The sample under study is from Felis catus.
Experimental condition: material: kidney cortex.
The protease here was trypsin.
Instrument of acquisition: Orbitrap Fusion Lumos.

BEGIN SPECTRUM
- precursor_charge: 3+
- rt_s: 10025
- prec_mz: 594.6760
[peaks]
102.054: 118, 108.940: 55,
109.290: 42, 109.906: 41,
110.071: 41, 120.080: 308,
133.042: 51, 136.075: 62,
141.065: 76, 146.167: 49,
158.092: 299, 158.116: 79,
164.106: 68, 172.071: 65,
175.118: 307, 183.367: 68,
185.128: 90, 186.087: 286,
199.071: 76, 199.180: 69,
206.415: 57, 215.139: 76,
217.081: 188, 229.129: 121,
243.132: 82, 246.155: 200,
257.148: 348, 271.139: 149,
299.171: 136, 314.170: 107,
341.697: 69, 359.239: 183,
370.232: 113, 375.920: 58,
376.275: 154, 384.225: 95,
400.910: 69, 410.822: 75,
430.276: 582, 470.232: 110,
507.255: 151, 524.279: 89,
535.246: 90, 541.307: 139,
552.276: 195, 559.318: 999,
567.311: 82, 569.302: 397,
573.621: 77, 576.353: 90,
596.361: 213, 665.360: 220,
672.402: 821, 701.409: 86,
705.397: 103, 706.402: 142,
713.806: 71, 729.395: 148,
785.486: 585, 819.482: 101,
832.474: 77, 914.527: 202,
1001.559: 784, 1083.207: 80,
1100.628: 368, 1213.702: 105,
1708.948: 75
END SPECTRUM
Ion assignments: 559.318: y5, 672.402: y6, 1001.559: y9, 785.486: y7, 430.276: y4, 569.302: b6, 1100.628: y10, 175.118: y1, 158.092: a2, 186.087: b2, 665.360: b7-17, 914.527: y8, 246.155: y2, 552.276: b6-17, 217.081: internal SE, 359.239: y3, 271.139: internal GNV, 541.307: y5-18, 299.171: b3, 229.129: y2-17, 102.054: imm. E, 470.232: b5, 314.170: internal LEA, 1213.702: y11, 705.397: y13-17^2+, 384.225: internal LGNV, 185.128: internal AL, 243.132: internal EL, 199.071: internal SE-18, 215.139: internal EL-28, 172.071: internal GN
Ranking: {"NALGNVLVSELLEALAR": "confident"}
Elemental formula: C78H136N22O25 | Theoretical neutral mass: 1781.0047 Da | Error: +0.8 ppm | Cleavages seen: 14 of 16 | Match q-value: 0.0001 | Protein's organism: Felis catus | Order not fixed by the main ion series: N1-A2, G4-N5